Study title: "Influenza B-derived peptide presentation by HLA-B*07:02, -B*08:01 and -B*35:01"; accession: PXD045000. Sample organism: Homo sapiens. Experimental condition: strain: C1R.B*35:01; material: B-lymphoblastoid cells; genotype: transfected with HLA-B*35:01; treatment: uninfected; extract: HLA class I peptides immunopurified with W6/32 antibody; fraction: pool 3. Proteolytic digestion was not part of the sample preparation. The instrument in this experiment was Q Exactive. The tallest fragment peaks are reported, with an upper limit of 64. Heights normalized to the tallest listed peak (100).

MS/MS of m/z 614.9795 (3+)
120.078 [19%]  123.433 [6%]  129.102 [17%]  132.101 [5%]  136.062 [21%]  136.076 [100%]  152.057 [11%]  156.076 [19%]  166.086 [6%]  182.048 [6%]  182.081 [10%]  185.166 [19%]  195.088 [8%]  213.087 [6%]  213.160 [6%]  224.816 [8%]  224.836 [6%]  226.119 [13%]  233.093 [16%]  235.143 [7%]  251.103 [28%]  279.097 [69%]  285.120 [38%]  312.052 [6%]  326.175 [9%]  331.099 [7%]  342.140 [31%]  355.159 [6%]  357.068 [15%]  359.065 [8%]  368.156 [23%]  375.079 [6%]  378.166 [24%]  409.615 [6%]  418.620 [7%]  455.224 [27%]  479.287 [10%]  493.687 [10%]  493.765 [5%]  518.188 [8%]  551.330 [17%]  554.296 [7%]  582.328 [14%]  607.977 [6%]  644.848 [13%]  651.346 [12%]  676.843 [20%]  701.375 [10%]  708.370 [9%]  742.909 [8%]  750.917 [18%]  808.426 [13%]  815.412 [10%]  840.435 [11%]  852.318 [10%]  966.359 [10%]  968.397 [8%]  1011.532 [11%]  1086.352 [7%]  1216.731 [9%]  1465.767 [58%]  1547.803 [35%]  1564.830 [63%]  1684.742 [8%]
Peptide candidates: {"YDVIIRM[+15.9949]NNGPVLGHE": "near certain, 99%"}
PTMs: oxidation on M7
Molecular formula: C80H127N23O25S
Calculated mass: 1841.9094 Da
Mass error: +3.9 ppm
Matched intensity: 57%
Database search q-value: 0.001
Protein's organism: Homo sapiens
Assignments:
285.120 y2
342.140 y3
455.224 y4
554.296 y5
651.346 y6
326.175 y6^2+
708.370 y7
676.843 y12^2+
1465.767 y13
1564.830 y14
840.435 y15^2+
279.097 b2
378.166 b3
1547.803 y14-17
808.426 y15-64^2+
251.103 a2
185.166 int(VI-28)
195.088 int(GH)
213.160 int(VI)
136.076 Y immonium